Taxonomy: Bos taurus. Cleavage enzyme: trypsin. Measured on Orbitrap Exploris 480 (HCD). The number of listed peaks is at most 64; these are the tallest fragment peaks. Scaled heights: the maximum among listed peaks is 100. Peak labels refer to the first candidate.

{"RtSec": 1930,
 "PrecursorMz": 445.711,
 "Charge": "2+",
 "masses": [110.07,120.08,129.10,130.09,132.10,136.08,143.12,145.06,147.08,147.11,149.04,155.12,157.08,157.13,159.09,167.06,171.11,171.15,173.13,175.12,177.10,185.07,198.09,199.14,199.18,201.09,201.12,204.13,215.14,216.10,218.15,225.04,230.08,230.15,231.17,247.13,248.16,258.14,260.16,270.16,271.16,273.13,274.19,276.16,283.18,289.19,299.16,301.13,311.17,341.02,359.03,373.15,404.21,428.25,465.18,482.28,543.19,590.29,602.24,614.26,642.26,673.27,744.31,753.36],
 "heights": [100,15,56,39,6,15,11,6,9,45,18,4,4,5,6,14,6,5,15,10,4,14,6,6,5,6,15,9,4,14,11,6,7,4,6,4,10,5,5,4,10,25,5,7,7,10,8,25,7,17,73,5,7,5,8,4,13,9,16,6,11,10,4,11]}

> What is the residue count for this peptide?
Peptide length = 7 residues.

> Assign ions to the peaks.
110.07: imm(H), 129.10: y1-18, 147.11: y1, 130.09: y1-17, 273.13: a2, 301.13: b2, 602.24: b4, 201.12: y2-17, 136.08: imm(Y), 218.15: y2, 753.36: y6, 673.27: b5, 289.19: y3, 590.29: y5, 465.18: YWD internal, 404.21: y4, 159.09: imm(W), 373.15: WDA internal, 744.31: b6

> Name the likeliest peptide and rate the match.
  HYWDAAK	99%

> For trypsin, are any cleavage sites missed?
None.

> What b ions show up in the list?
b2, b4, b5 and b6.

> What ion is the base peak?
The peak at m/z 110.07 comes from imm(H), that is, the immonium ion of histidine.